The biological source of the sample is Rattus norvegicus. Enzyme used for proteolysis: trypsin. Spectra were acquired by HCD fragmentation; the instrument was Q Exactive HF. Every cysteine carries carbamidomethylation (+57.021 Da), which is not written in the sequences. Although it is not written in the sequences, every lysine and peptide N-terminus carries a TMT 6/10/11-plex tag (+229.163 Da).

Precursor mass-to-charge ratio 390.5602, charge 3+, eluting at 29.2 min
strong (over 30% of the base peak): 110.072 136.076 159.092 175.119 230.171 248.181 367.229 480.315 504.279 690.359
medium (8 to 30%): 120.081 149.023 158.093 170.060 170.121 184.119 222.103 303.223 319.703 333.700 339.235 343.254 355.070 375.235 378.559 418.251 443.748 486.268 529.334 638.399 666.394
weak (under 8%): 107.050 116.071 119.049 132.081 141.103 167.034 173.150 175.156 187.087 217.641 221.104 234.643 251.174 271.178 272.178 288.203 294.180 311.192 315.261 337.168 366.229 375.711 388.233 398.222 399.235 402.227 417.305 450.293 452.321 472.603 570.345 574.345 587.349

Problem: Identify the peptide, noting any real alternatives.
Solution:
1) HIWESLR (0.99)

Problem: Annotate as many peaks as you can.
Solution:
- imm H, 110.07
- y1-NH3, 158.09
- imm W, 159.09
- y1, 175.12
- b1²⁺, 184.12
- intact tag, 230.17
- y2-NH3, 271.18
- y2, 288.20
- b3²⁺, 333.70
- y5-NH3²⁺, 337.17
- a1, 339.24
- b1, 367.23
- y3, 375.24
- b4²⁺, 398.22
- y6²⁺, 402.23
- a2, 452.32
- b2, 480.32
- y4-H2O, 486.27
- y4, 504.28
- a3, 638.40
- b3, 666.39
- y5, 690.36

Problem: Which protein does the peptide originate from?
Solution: Pumilio homolog 3 (Pum3, Q562C7), residues 139 to 145 (other genes whose proteins hold it: 1).

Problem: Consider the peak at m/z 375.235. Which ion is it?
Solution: Peak at m/z 375.235, assigned y3: the last 3 residues (SLR), charge 1+.

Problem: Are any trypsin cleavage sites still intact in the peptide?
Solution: No site was missed.

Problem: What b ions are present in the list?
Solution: b1, b2, b3 and b4.